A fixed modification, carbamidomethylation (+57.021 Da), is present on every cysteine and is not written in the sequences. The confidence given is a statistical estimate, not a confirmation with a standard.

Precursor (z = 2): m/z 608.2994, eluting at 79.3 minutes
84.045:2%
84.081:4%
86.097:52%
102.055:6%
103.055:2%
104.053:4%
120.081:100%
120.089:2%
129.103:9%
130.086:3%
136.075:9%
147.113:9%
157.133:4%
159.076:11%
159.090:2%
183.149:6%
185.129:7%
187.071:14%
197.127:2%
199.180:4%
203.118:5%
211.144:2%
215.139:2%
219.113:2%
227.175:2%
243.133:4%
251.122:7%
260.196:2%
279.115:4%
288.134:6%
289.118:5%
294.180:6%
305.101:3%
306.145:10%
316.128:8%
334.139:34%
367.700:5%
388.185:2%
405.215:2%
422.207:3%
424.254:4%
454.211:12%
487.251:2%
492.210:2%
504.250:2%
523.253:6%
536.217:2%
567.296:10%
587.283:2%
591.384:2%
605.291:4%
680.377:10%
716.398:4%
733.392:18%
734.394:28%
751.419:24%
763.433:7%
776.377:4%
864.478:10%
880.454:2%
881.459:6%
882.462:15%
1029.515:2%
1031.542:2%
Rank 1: DAFMALLCFK
ID confidence: confident
PTMs: only the fixed ones | Monoisotopic mass: 1214.5828 Da | Precursor mass error: +1.2 ppm | Share of listed intensity explained: 74% | Bond coverage: 8 of 9 | Species: Psylliodes chrysocephalus | Precursor neutral mass: 1214.584 Da
Annotated peaks: 147.113 (y1), 294.180 (y2), 454.211 (y3), 567.296 (y4), 680.377 (y5), 751.419 (y6), 882.462 (y7), 1029.515 (y8), 187.071 (b2), 334.139 (b3), 536.217 (b5), 129.103 (y1-H2O), 130.086 (y1-NH3), 734.394 (y6-NH3), 367.700 (y6-NH3^2), 316.128 (b3-H2O), 159.076 (a2), 306.145 (a3), 157.133 (int. AL-CO), 185.129 (int. AL), 199.180 (int. LL-CO), 219.113 (int. AF), 227.175 (int. LL), 251.122 (int. FM-CO), 279.115 (int. FM), 84.081 (immonium K-NH3), 86.097 (immonium L/I), 104.053 (immonium M), 120.081 (immonium F)

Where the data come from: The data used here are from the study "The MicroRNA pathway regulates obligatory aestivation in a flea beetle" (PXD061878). In terms of species, the sample is from Psylliodes chrysocephalus. Experimental condition: material: whole body, adult females (pool of 4). Enzymatic digestion was performed using trypsin. Acquired on Q Exactive with HCD.